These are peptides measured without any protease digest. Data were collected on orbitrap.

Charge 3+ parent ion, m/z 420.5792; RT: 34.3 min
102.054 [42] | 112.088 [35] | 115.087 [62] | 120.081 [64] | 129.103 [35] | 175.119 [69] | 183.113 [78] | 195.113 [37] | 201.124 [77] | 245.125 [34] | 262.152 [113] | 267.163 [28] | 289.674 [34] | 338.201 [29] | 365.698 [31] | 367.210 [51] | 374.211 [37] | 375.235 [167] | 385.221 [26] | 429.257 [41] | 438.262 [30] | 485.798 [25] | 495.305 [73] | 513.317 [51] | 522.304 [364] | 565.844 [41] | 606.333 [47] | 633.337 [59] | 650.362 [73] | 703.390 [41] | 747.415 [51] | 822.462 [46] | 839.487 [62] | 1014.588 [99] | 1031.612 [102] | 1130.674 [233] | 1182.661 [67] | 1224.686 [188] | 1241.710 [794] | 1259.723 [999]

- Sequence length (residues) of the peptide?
  10 amino acid residues.

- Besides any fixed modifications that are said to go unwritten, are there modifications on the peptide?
  No modification to report.

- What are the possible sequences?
  #1 EVRKPQFISR, confident

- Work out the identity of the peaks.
  a1+	102.054
R-NH3 immonium	112.088
F immonium	120.081
y1+	175.119
a2+	201.124
y2-NH3+	245.125
y2+	262.152
y6-NH3++	365.698
b3-H2O+	367.210
y6++	374.211
y3+	375.235
b3+	385.221
y7-H2O++	429.257
y7++	438.262
b4-H2O+	495.305
b4+	513.317
y4+	522.304
y9++	565.844
y5-NH3+	633.337
y5+	650.362
y6+	747.415
y8-NH3+	1014.588
y8+	1031.612
y9+	1130.674
parent+	1259.723

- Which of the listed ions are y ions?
  y1, y2, y3, y4, y5, y6, y7, y8 and y9.

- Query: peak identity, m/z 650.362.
  The m/z 650.362 peak is y5+, meaning the last 5 residues (QFISR), charge 1+.